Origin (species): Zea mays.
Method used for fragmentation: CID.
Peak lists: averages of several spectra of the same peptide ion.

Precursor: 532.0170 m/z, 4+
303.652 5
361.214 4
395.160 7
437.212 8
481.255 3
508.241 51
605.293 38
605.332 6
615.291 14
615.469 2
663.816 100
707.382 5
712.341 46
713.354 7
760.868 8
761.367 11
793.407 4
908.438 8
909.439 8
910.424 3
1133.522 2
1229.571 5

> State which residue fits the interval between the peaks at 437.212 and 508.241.
It works out to 71.029, which fits alanine (A) (residue mass 71.037).

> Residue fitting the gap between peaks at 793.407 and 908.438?
Observed 115.031, residue mass 115.027, matched to aspartate (D).

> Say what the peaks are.
663.82 [y12(2+)], 508.24 [b5], 712.34 [y13(2+)], 605.29 [b6], 615.29 [y11(2+)], 437.21 [b4], 909.44 [y8 13C], 908.44 [y8], 395.16 [internal-HADA], 605.33 [y5], 1229.57 [y11], 793.41 [y7], 361.21 [y3]

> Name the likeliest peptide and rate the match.
IHADAPPPPPSHDSTPFVSR
Confidence in the match: very strong